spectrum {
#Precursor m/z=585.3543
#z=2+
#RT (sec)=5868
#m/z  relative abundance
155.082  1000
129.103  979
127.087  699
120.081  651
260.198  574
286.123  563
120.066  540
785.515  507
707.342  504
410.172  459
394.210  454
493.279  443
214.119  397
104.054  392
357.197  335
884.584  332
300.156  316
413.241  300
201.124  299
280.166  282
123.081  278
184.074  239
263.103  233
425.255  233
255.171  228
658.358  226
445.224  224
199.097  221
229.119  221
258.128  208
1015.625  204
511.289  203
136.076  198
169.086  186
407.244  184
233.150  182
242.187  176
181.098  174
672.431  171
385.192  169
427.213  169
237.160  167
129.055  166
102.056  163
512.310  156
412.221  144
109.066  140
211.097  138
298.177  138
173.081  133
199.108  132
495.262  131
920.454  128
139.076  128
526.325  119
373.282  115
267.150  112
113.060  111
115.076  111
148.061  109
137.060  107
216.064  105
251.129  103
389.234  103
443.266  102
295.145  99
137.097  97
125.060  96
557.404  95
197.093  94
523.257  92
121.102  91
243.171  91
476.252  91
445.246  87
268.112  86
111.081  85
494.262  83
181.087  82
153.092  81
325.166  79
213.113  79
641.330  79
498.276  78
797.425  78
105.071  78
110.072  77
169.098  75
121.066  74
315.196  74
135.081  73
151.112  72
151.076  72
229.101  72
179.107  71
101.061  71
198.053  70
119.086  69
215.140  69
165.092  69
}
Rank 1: GPMVLDALIKI, almost certain
Modified residues: none
Formula: C54H96N12O14S
Monoisotopic mass: 1168.6890 Da
Error: +4.3 ppm
Matched intensity: 33%
Protein match: Succinate dehydrogenase [ubiquinone] iron-sulfur subunit, mitochondrial (Sdhb, Q9CQA3)
Position in protein: 71-81
Observed mass: 1168.694 Da
Fragment ions: M immonium at 104.054, a2+ at 127.087, b2+ at 155.082, y2-H2O+ at 242.187, y2-NH3+ at 243.171, a3+ at 258.128, y2+ at 260.198, b3-H2O+ at 268.112, b3+ at 286.123, LDA internal at 300.156, a4+ at 357.197, y3+ at 373.282, b4+ at 385.192, LDAL internal at 413.241, b5+ at 498.276, b10-NH3++ at 511.289, y5+ at 557.404, y6+ at 672.431, y7+ at 785.515, b8+ at 797.425, y8+ at 884.584, y9+ at 1015.625

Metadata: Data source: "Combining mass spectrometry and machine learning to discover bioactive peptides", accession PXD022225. The origin of the sample is Mus musculus. Sample details: material: brain; strain: C57BL/KS; genotype: Lepr db/+; health: lean control; time: age 15 weeks. These peptides were analyzed without prior protease digestion. The experiment used HCD for fragmentation.